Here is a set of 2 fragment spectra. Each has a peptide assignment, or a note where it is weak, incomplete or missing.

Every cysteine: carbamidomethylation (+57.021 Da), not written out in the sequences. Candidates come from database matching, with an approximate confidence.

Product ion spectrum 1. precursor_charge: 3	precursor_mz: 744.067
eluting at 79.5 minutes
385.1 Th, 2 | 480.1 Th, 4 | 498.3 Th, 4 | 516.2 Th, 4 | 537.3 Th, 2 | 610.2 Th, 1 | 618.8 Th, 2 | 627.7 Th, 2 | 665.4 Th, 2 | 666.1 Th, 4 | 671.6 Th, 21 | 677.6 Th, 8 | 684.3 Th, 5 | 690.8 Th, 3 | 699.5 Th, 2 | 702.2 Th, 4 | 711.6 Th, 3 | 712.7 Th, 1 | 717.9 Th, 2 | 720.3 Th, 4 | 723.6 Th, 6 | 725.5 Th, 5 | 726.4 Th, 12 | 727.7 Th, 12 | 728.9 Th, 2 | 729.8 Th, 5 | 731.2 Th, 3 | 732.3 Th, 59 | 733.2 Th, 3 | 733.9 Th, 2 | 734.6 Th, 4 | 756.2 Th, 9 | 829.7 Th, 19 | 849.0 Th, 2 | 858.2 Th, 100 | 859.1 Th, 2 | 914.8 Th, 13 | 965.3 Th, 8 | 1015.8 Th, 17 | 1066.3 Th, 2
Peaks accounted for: y_15(2+) at 727.7, y_16(2+) +G at 756.2, y_17(2+) +F at 829.7, y_18(2+) +G at 858.2, y_19(2+) +I at 914.8, y_20(2+) +T at 965.3, y_21(2+) +T at 1015.8, b_5 at 516.2, b_7 +GF at 720.3, b_15(2+) at 732.3, y_18-H2O(2+) at 849.0
Hits:
- VTTTIGFGSLQQGTAGVHGSALK, very high

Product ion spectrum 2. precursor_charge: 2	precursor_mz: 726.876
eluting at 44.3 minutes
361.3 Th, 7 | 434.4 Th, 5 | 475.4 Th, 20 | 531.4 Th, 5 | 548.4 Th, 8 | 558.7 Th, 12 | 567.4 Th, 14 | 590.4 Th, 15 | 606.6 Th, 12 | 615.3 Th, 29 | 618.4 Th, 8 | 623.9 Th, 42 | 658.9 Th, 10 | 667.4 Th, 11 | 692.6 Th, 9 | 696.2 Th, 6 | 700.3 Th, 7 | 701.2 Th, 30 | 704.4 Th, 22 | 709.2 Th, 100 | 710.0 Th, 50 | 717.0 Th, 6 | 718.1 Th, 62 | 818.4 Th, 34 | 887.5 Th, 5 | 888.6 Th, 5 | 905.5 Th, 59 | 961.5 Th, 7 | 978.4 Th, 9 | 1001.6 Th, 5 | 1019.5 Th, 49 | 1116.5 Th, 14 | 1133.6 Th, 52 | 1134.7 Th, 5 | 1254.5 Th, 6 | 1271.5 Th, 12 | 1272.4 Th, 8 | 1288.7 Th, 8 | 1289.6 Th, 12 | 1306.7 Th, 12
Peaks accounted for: y_5 at 606.6, b_5 at 590.4, b_11 at 1306.7, b_11-H2O at 1288.7, b_11-NH3 at 1289.6, b_4-H2O or y_4-H2O at 475.4, parent-H2O(2+) at 718.1
Hits:
- DITYPEKLQSMK, moderate

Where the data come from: Taxonomy: Saccharomyces cerevisiae. Peptides were produced with trypsin as the protease. Mass spectrometer: LTQ Orbitrap. Fragment masses are of low resolution, good to about 0.5 m/z.